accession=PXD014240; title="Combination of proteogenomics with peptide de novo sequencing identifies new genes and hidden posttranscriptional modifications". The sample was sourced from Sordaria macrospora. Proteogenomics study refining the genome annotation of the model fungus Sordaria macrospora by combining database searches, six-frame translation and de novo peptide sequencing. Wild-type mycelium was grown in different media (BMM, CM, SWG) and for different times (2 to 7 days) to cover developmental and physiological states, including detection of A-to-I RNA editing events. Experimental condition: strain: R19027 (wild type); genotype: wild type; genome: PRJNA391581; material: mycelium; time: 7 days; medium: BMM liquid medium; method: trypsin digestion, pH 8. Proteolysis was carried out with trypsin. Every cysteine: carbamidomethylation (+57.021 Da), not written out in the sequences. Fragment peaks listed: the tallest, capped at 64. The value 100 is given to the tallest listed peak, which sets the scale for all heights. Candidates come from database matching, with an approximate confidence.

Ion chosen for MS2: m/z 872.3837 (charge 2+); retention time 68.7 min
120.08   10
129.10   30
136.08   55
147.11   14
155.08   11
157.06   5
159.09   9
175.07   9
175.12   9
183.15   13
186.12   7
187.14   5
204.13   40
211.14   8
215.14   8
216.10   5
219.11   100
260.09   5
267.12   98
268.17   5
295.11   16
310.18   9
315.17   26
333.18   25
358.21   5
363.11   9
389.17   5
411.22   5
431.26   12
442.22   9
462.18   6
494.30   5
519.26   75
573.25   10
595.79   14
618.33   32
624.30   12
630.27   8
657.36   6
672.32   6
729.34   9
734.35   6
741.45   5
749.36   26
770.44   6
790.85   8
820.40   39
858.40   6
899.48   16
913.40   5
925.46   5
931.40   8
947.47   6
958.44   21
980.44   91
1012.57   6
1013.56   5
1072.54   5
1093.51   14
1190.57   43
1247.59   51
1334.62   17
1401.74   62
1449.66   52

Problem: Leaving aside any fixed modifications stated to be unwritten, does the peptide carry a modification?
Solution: Yes, as follows: deamidation on N3.

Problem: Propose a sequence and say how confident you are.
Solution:
1) YMN(deam)SGPICAMVWEGK, firm

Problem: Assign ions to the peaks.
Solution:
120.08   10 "?"
129.10   30 "y1-H2O"
136.08   55 "imm. Y"
147.11   14 "y1"
155.08   11 "internal GP"
157.06   5 "?"
159.09   9 "imm. W"
175.07   9 "?"
175.12   9 "?"
183.15   13 "internal PI-CO"
186.12   7 "y2-H2O"
187.14   5 "?"
204.13   40 "y2"
211.14   8 "internal PI"
215.14   8 "?"
216.10   5 "?"
219.11   100 "?"
260.09   5 "internal N(deam)SG"
267.12   98 "a2"
268.17   5 "internal GPI"
295.11   16 "b2"
310.18   9 "?"
315.17   26 "y3-H2O"
333.18   25 "y3"
358.21   5 "?"
363.11   9 "internal CAM"
389.17   5 "?"
411.22   5 "?"
431.26   12 "?"
442.22   9 "?"
462.18   6 "internal CAMV"
494.30   5 "?"
519.26   75 "y4"
573.25   10 "internal PICAM"
595.79   14 "y10++"
618.33   32 "y5"
624.30   12 "y11++"
630.27   8 "?"
657.36   6 "?"
672.32   6 "internal PICAMV"
729.34   9 "?"
734.35   6 "?"
741.45   5 "?"
749.36   26 "y6"
770.44   6 "?"
790.85   8 "y14++"
820.40   39 "y7"
858.40   6 "?"
899.48   16 "?"
913.40   5 "?"
925.46   5 "?"
931.40   8 "?"
947.47   6 "?"
958.44   21 "?"
980.44   91 "y8"
1012.57   6 "?"
1013.56   5 "?"
1072.54   5 "?"
1093.51   14 "y9"
1190.57   43 "y10"
1247.59   51 "y11"
1334.62   17 "y12"
1401.74   62 "?"
1449.66   52 "y13"

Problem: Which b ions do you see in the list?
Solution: b2.